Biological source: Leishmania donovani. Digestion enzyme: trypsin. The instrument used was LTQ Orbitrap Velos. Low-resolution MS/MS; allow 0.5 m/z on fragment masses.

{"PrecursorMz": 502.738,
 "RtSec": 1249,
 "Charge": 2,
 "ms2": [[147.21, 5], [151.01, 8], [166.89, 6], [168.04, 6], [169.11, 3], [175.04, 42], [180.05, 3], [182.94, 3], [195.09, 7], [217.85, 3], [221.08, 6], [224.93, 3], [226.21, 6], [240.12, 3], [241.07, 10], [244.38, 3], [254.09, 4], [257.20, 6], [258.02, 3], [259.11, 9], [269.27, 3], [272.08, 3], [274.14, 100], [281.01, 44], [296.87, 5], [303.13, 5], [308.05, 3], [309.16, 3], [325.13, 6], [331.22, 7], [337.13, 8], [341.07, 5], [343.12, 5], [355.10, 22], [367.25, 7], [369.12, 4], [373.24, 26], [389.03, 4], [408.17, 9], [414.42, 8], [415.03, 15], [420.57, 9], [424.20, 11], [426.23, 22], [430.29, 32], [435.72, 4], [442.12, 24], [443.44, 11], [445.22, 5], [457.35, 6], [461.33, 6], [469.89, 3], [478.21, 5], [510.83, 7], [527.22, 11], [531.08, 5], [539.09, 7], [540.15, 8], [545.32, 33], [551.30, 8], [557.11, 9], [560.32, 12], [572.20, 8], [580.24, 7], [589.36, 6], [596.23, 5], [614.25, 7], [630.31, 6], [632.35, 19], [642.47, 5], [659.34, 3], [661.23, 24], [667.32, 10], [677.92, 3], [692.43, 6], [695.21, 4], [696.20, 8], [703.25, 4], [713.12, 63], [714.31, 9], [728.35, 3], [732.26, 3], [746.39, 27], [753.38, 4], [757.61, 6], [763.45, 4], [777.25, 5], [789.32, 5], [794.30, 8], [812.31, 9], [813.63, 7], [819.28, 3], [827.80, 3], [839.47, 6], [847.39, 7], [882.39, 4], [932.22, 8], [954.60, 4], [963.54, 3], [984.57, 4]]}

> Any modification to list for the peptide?
No, none to report.

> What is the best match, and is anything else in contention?
- EENSDGVVR, 0.99

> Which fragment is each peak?
175.04 = y1; 274.14 = y2; 430.29 = y4; 545.32 = y5; 632.35 = y6; 746.39 = y7; 259.11 = b2; 257.20 = y2-17; 527.22 = y5-18; 728.35 = y7-18; 241.07 = b2-18; 355.10 = b3-18; 442.12 = b4-18; 557.11 = b5-18; 812.31 = b8-18; 373.24 = y3 or b3

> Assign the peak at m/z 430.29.
m/z 430.29 is due to y4, that is, the last 4 residues (GVVR), charge 1+.

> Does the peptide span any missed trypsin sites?
None.